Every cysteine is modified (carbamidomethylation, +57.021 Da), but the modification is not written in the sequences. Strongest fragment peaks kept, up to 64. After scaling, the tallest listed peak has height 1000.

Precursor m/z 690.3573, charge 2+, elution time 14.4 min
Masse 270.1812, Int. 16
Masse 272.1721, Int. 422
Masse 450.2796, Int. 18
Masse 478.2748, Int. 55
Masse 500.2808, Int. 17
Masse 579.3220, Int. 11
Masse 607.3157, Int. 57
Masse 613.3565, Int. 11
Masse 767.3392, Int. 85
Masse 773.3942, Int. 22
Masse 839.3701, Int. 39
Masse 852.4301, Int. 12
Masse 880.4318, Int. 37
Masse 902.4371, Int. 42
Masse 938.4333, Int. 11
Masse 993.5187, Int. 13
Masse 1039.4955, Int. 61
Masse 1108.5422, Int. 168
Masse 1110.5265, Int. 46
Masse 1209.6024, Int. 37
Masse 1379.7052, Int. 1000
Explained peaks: 272.1721: y2 | 500.2808: y4 | 773.3942: y6 | 902.4371: y7 | 1039.4955: y8 | 1110.5265: y9 | 1209.6024: y10 | 270.1812: b3 | 478.2748: b5 | 607.3157: b6 | 767.3392: b7 | 880.4318: b8 | 993.5187: b9 | 1108.5422: b10 | 450.2796: a5 | 579.3220: a6 | 1379.7052: p
Sequence: GLVAHECILDPR, 99%
Mods: only the fixed ones
Elemental formula: C59H98N18O18S
Theoretical neutral mass: 1378.7027 Da
Share of listed intensity explained: 97%
Bonds covered: 9 of 11
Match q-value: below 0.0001
From protein: Glycine dehydrogenase (decarboxylating) (gcvP, B2UNH4)
Protein's organism: Akkermansia muciniphila
Stretches of unproven order: G1-L2, P11-R12

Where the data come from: Biological source: Akkermansia muciniphila ATCC BAA-835. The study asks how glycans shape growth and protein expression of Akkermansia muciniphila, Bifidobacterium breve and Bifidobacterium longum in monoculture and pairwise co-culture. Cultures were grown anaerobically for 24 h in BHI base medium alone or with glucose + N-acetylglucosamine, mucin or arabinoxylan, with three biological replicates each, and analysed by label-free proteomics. Sample details: strain: ATCC BAA-835; treatment: monoculture; medium: BHI base medium; material: cell pellet; time: 24 h. Proteins were proteolysed with trypsin. Acquisition was done on timsTOF Pro.